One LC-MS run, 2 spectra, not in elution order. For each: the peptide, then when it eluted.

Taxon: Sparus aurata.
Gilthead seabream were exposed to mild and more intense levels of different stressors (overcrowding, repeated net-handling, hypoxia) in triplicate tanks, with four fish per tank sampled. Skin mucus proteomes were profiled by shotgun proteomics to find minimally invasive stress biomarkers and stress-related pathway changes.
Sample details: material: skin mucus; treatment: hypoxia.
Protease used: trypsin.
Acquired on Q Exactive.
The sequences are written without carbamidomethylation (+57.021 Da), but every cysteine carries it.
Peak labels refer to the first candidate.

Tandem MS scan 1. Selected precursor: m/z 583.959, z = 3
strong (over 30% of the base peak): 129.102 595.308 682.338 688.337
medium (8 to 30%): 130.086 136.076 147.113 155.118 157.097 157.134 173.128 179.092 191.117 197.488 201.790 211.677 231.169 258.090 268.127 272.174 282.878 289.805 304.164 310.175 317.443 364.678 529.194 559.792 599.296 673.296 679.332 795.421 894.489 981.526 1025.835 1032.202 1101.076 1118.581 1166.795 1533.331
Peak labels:
m/z 129.10: a2
m/z 130.09: y1-NH3
m/z 136.08: imm. Y
m/z 147.11: y1
m/z 157.10: b2
m/z 258.09: PC internal
m/z 304.16: b3
m/z 310.18: y2
m/z 559.79: y10++
m/z 595.31: y5
m/z 679.33: y12-H2O++
m/z 682.34: y6
m/z 688.34: y12++
m/z 795.42: y7
m/z 894.49: y8
m/z 981.53: y9
m/z 1118.58: y10
Interpretation: GVFAPCHSVISPSTYK (prob. 99%)
RT: 67.4 min

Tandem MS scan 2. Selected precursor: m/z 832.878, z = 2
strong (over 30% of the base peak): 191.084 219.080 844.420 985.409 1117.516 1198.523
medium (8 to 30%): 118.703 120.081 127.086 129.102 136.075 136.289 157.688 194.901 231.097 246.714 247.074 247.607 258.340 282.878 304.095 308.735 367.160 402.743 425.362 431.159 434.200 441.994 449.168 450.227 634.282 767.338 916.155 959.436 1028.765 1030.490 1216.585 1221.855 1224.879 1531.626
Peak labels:
m/z 129.10: y1-H2O
m/z 191.08: a2
m/z 219.08: b2
m/z 231.10: TE internal
m/z 431.16: b4-H2O
m/z 449.17: b4
m/z 634.28: y5
m/z 844.42: y7
m/z 1030.49: y9
m/z 1117.52: y10
m/z 1216.59: y11
Interpretation: M(ox)ATEVSADPLGDEWK (prob. 99%)
RT: 83.2 min